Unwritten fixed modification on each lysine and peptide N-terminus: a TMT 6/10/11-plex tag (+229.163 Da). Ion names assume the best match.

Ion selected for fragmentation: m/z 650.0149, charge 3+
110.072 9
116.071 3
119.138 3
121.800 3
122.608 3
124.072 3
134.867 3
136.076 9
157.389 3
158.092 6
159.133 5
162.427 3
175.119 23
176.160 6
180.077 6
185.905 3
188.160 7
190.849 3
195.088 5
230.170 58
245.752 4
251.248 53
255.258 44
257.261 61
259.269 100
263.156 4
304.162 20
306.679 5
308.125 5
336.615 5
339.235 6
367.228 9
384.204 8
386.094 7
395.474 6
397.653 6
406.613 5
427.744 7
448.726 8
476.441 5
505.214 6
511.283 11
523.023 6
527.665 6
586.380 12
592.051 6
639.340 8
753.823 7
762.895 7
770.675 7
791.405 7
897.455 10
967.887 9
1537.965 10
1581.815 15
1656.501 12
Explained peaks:
175.119  y1
304.162  y2
762.895  y11^2+
1581.815  y12
791.405  y12^2+
367.228  b1
511.283  b3
639.340  b5
384.204  b6^2+
448.726  b7^2+
158.092  y1-NH3
339.235  a1
586.380  int(VKE)
110.072  imm H
136.076  imm Y
230.170  intact tag
Peptide call: HGSAGQEYVKEER (99%)
Elemental formula: C78[13C]8H136N22[15N]2O27
Bonds covered: 8 of 12

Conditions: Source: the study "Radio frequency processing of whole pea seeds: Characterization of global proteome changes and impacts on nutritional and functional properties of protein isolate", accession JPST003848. The sample was obtained from Lathyrus oleraceus subsp. oleraceus. The sample: material: seed protein isolate. The protease used was trypsin. Note that the instrument was Q Exactive.